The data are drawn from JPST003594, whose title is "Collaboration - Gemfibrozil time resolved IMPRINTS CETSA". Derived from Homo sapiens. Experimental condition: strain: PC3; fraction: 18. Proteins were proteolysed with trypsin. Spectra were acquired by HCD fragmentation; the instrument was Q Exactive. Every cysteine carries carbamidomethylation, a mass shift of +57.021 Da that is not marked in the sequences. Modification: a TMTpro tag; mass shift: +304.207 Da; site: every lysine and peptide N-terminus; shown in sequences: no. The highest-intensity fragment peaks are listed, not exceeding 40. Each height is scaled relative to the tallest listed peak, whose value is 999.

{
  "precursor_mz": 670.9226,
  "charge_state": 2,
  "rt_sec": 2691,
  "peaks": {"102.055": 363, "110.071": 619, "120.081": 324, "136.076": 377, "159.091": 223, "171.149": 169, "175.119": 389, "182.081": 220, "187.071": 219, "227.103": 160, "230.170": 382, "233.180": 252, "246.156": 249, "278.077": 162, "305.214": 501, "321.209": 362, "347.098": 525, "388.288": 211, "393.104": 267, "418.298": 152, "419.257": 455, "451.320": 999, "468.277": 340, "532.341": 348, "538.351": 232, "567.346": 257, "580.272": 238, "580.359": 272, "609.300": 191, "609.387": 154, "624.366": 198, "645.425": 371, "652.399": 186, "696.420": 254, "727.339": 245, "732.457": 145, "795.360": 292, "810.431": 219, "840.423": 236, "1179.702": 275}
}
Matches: {"NLLSASK": "very high, 99%"}
Modifications: only the fixed ones
Molecular formula: C47[13C]14H107N11[15N]4O17
Mass error: -1.0 ppm
Explained intensity: 29%
Precursor neutral mass: 1339.831 Da
Residues whose order the peaks leave open: none
Fragment assignments: 451.32 y(1), 538.35 y(2), 609.39 y(3), 696.42 y(4), 419.26 b(1), 532.34 b(2), 645.43 b(3), 732.46 b(4), 305.21 whole tag